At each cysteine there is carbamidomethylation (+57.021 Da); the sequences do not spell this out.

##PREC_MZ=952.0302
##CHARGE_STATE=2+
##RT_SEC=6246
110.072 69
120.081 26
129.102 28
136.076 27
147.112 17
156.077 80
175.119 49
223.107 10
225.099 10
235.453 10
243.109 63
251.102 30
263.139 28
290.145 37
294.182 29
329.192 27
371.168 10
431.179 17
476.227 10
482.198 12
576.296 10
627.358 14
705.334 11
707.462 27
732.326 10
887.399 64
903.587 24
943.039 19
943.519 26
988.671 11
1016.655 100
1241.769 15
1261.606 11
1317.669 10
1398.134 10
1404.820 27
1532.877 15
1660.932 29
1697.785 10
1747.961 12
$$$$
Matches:
1) RPGIIVAPVLPGAYQQSH	90%
Elemental formula: C87H139N25O23
Monoisotopic mass: 1902.0476 Da
Error: -0.9 ppm
Backbone bonds with an ion: 8 of 17
Protein: Isoform 2 of Nebulette (NEBL, O76041-2)
Species: Homo sapiens
Neutral mass: 1902.046 Da
Peptide ends: one end was not made by the enzyme
Ions assigned: 110.072 Imm-H | 136.076 Imm-Y | 156.077 y1 | 225.099 y2-H2O | 243.109 y2 | 371.168 y3 | 482.198 y4-NH3 | 707.462 b7 | 887.399 y8 | 903.587 b9 | 943.039 precursor-H2O++ | 943.519 precursor-NH3++ | 1016.655 b10 | 1241.769 b13 | 1404.820 b14 | 1532.877 b15 | 1660.932 b16 | 1747.961 b17

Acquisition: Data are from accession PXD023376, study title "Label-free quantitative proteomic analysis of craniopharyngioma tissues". The sample under study is from Homo sapiens. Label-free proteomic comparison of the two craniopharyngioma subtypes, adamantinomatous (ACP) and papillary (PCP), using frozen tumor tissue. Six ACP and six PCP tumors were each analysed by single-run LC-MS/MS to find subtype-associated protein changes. Sample details: material: tumor tissue; clinical group: adamantinomatous craniopharyngioma. The proteins were cleaved with trypsin. Instrument: Q Exactive Plus, HCD.